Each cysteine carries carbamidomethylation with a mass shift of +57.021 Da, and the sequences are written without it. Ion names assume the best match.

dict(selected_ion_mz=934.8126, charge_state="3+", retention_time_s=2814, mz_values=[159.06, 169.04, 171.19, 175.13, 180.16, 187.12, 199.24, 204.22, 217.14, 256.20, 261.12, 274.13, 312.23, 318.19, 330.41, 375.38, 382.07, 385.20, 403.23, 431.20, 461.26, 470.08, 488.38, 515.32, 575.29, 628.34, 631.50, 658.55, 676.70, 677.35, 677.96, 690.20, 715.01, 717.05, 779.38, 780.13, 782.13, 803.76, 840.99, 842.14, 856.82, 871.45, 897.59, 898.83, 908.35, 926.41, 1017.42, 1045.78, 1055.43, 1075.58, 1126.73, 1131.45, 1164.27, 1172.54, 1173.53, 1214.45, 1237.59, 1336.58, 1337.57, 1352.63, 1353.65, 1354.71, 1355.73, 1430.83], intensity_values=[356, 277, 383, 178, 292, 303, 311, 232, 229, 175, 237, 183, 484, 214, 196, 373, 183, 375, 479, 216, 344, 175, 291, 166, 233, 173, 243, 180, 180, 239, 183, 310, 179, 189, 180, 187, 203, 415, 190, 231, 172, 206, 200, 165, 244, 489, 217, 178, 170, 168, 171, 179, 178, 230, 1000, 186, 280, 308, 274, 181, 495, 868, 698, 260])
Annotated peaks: 171.19 -> a2, 199.24 -> b2, 312.23 -> b3, 461.26 -> y4, 575.29 -> y5, 677.96 -> b13-H2O 2+, 690.20 -> y6, 717.05 -> y20 3+, 840.99 -> y15 2+, 897.59 -> b9, 1017.42 -> y19 2+, 1045.78 -> y9, 1172.54 -> y22 2+, 1352.63 -> y25 2+, 1430.83 -> y13
Candidate: VVLM(ox)PVNAGQPLHASNIELLDNPGCK (0.98)
Chemical formula: C121H200N34O38S2 | Cleavages seen: 13 of 25 | Protein: Inositol 1,4,5-trisphosphate-gated calcium channel ITPR2 (ITPR2, Q14571) | Protein positions: 182-207

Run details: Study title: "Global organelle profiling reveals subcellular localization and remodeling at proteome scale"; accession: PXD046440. Species listed for the study: Homo sapiens and Human coronavirus OC43. Experimental condition: strain: HEK293; material: cells. Enzyme used for proteolysis: trypsin. Acquired on Orbitrap Fusion Lumos with HCD. Fragments were measured at unit resolution, so match them within 0.5 m/z.